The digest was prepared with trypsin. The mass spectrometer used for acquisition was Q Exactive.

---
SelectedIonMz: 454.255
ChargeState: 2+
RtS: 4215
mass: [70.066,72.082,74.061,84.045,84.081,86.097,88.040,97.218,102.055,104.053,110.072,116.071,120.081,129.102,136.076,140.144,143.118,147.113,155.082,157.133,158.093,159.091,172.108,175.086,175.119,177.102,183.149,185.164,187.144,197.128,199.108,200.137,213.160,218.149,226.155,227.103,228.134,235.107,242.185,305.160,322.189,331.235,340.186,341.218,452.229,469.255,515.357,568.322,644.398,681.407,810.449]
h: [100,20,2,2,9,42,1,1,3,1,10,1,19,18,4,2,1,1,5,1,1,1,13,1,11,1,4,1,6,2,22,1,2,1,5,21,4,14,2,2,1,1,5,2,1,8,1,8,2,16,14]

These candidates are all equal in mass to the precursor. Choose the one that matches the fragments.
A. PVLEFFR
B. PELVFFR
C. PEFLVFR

Chosen: B (PELVFFR). Matched b and y ions stand at 5 for A, 8 for B and 5 for C.

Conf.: 99%
Explained peaks:
Imm-P 70.066
Imm-L/I 86.097
a2 199.108
b2 227.103
Imm-V 72.082
Imm-F 120.081
y5 681.407
y6 810.449
y1 175.119
y4 568.322
y3 469.255
b3 340.186
Imm-E 102.055
y2-NH3 305.160
LV internal 213.160
Imm-E-H2O 84.045
y1-NH3 158.093
y2 322.189
LV-CO internal 185.164
y3-NH3 452.229